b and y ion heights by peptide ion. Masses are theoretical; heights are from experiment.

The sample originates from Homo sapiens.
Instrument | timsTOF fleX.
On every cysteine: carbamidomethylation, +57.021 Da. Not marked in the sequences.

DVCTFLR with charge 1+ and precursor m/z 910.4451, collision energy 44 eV
696.350 = 100.0 y5
795.418 = 83.6 y6
623.249 = 82.1 b5
375.133 = 80.6 b3
476.181 = 71.6 b4

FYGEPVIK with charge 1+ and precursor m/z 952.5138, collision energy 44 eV
456.318 = 100.0 y4
594.256 = 70.1 b5
805.445 = 42.4 y7
693.324 = 41.0 b6
497.203 = 39.6 b4
642.382 = 30.6 y6
806.408 = 6.2 b7

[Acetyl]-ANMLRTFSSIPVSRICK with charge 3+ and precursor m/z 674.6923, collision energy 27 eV
859.482 = 100.0 y7
1050.504 = 64.5 b9
486.787 = 56.8 y8++
525.755 = 52.2 b9++
582.298 = 50.3 b10++
430.245 = 49.0 y7++
897.990 = 42.6 y15++
647.353 = 41.3 y11++
972.566 = 36.1 y8
938.482 = 30.3 b16++
1163.588 = 12.9 b10

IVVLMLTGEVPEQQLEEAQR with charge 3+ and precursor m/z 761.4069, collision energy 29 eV
614.302 = 100.0 y10++
503.257 = 53.7 y4
1035.530 = 44.4 y18++
425.312 = 29.0 b4
873.442 = 25.9 y7
669.437 = 22.8 b6
770.484 = 22.2 b7
745.384 = 16.7 y6

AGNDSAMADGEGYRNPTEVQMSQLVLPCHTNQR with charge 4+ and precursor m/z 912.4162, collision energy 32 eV
912.410 = 100.0 y7
513.251 = 58.1 y8++
718.282 = 52.1 b8
1021.001 = 48.0 y17++
1262.047 = 48.0 b24++
905.956 = 46.6 y15++
755.305 = 45.3 b15++
833.309 = 37.8 b9
647.245 = 29.1 b7
803.831 = 21.6 b16++
358.136 = 6.1 b4

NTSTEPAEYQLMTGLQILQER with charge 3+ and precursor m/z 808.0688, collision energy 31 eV
545.304 = 100.0 y4
1121.475 = 84.6 b10
830.353 = 77.0 b8
899.531 = 75.7 y7
796.927 = 68.0 y13++
1104.054 = 65.4 y19++
786.447 = 62.9 y6
658.388 = 61.5 y5
945.493 = 57.7 y16++
432.220 = 56.4 y3
1188.641 = 46.2 y10
1429.783 = 44.9 y12
533.220 = 34.6 b5
1234.559 = 29.5 b11
1057.600 = 18.0 y9
956.552 = 15.4 y8